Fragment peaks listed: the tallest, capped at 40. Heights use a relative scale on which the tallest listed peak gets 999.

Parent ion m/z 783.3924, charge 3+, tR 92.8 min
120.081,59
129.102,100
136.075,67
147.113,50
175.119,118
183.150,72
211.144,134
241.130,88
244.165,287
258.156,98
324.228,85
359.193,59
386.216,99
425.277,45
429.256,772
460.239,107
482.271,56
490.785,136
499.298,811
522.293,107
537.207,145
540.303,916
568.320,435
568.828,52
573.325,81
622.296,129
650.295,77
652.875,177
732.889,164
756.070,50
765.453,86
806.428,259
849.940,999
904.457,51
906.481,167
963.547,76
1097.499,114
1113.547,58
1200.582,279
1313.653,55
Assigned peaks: y1 +R = 175.119; y4 +PNI = 499.298; y8^2 = 490.785; y10^2 +GV = 568.828; y12^2 +PA = 652.875; y13^2 +C(+57.02) = 732.889; y14^2 +F = 806.428; y15^2 +S = 849.940; y16^2 +L = 906.481; b2 +TR = 258.156; b3 +Q = 386.216; b4 +C(+47.98) = 537.207; b5 +L = 650.295; y4-17 = 482.271; b2-17 = 241.130; a5 = 622.296; int PI-28 = 183.150; int PI = 211.144; imm(F) = 120.081
Possible peptides:
* TRQC(+47.98)LSFC(+57.02)PAGVPIRDPNIR	90%
Elemental formula: C98H162N32O31S2; Precursor mass error: +1.2 ppm; Intensity explained: 50%; Backbone bonds with an ion: 11 of 19; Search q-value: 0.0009; Order taken from the database: T1-R2, P9-A10, G11-V12, P13-D16, P17-I19

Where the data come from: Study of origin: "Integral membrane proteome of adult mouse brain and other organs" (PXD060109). Sample organism: Mus musculus. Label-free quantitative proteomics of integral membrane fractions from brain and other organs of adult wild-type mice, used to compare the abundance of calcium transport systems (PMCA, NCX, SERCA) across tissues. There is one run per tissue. Proteolysis: trypsin.